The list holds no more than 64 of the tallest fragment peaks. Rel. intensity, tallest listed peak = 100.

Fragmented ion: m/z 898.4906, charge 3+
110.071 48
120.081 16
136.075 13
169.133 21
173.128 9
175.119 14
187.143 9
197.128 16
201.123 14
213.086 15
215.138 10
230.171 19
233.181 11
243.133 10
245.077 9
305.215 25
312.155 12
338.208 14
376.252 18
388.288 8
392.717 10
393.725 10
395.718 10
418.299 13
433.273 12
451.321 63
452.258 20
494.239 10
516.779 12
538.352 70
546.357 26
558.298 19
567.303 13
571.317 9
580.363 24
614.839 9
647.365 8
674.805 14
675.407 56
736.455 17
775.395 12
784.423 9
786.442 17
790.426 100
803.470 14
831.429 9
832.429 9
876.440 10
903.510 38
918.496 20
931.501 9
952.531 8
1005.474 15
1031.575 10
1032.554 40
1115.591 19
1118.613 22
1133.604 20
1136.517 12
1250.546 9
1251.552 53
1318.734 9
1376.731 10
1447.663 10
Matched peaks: 790.43 = b5+ | 538.35 = y2+ | 451.32 = y1+ | 110.07 = imm. H | 1032.55 = b7+ | 903.51 = b6+ | 546.36 = b3+ | 305.22 = intact tag | 1118.61 = y7+ | 1133.60 = b8+ | 918.50 = y5+ | 1115.59 = b8-H2O+ | 376.25 = b1+ | 786.44 = y4-NH3+ | 197.13 = int TL-H2O | 803.47 = y4+ | 201.12 = int SL | 338.21 = y3++ | 433.27 = b2+ | 393.73 = y4-NH3++ | 494.24 = int LDQH | 243.13 = int IE | 215.14 = int TL | 1031.58 = y6+ | 245.08 = int ED | 187.14 = int TL-CO | 1318.73 = y9+ | 173.13 = int SL-CO
Shortlist:
#1 (tmtpro)-AGIEDIETLESLSLDQHSK(tmtpro) - 99%
Mods: a TMTpro tag on the N-terminus and a TMTpro tag on K19
Calculated monoisotopic mass: 2692.4416 Da
Precursor error: +3.1 ppm
Matched intensity: 56%
Protein's organism: Homo sapiens
Observed mass: 2692.450 Da
Order not fixed by the main ion series: E4-D5, L9-E10, S11-L12

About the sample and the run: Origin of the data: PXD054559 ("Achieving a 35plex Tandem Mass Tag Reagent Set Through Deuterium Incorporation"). Sample from Homo sapiens. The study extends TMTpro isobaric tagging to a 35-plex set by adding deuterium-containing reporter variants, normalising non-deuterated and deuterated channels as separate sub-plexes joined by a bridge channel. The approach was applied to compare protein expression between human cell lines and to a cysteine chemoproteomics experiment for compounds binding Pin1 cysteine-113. Sample details: material: cells. enzyme=trypsin. For these spectra the fragmentation method was HCD.